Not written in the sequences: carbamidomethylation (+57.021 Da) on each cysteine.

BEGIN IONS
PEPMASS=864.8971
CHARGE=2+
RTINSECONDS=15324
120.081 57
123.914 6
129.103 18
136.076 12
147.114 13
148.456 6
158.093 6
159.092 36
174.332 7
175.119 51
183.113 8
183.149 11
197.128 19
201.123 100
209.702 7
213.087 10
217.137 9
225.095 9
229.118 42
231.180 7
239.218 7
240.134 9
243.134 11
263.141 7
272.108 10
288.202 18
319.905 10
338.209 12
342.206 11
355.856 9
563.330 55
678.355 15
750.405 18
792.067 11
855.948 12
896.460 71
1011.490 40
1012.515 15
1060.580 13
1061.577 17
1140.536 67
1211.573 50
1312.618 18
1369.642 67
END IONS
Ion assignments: 120.081 imm F, 158.093 y1-17, 175.119 y1, 201.123 a2, 229.118 b2, 288.202 y2, 563.330 y4, 678.355 y5, 896.460 y7, 1011.490 y8, 1140.536 y9, 1211.573 y10, 1312.618 y11, 1369.642 y12
Likeliest peptide: DLMGTAEDFADQFLR, 99%
PTMs: none; Formula: C75H113N19O26S; Explained intensity: 65%; Bonds covered: 11 of 14; Protein's organism: Homo sapiens; Residues the ladder does not order: D1-L2, F9-A10, Q12-F13

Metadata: The sample was sourced from Homo sapiens. Experimental condition: material: colon mucosa biopsy (sigmoid); clinical group: healthy control; method: nanoLC C18, Q Exactive Plus, positive DDA, label-free. Fragmentation was done with HCD.